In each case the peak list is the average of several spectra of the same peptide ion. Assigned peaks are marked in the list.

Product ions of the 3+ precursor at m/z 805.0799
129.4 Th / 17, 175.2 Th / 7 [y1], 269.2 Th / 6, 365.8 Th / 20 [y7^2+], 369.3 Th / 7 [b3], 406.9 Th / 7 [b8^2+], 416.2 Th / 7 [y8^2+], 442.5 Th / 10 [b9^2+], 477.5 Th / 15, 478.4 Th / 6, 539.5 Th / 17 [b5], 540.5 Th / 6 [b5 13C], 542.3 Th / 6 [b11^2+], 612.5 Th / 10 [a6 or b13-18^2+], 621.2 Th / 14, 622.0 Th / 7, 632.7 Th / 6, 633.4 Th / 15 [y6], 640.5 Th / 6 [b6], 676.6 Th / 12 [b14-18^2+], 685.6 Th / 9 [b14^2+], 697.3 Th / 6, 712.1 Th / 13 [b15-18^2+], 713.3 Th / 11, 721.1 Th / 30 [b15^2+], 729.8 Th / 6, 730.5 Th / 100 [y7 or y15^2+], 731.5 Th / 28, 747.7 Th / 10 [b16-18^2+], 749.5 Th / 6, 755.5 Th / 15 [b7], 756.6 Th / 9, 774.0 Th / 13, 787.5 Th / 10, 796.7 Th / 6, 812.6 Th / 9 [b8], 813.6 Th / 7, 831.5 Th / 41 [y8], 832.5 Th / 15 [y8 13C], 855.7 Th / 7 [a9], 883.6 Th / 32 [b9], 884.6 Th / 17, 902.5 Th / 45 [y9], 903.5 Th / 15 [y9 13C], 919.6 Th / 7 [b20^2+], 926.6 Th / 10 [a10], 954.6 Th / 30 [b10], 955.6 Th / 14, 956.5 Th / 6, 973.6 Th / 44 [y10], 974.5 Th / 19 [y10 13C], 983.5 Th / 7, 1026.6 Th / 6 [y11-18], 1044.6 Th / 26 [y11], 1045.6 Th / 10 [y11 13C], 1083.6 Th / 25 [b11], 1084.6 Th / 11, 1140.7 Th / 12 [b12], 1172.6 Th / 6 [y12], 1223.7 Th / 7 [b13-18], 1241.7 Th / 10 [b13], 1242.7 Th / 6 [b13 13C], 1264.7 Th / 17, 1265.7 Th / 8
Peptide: RVIGITDGAAEGTQAAATPGVC(cam)AAR 0.99
Mods: carbamidomethylation on C22
Calculated monoisotopic mass: 2412.2180 Da
Matched intensity: 73%
Bond coverage: 18 of 24

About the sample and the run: Source organism: Zea mays. Ions fragmented via HCD. Fragments were measured at unit resolution, so match them within 0.5 m/z.